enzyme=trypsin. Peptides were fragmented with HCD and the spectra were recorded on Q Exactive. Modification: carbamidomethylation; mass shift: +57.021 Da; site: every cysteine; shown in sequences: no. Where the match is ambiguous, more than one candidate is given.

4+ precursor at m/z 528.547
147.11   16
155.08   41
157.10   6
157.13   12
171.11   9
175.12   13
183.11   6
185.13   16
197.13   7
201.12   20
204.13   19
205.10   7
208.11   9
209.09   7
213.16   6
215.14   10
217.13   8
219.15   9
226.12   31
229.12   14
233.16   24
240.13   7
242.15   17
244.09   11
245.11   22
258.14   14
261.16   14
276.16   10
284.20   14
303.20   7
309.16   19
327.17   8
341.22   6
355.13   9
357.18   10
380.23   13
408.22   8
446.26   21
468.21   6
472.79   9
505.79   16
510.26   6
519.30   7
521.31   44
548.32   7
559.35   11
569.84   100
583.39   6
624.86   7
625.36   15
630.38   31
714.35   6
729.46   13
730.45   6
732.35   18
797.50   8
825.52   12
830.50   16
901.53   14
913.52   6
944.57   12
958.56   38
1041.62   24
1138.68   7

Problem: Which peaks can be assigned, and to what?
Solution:
y_1 +K: 147.11
y_2 +G: 204.13
y_3 +V: 303.20
y_7: 797.50
y_8 +F: 944.57
y_8^2: 472.79
y_9 +P: 1041.62
y_9^2: 521.31
y_10 +P: 1138.68
y_10^2: 569.84
y_10^3: 380.23
b_2 +LF: 261.16
b_7: 732.35
y_11-NH3^2: 625.36
b_7-H2O: 714.35
a_2: 233.16
int GAL: 242.15
int DGA: 244.09
int DGAL: 357.18

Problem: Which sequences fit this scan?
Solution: LFVEDGALQPPFQRPIVGK (near certain, 99%)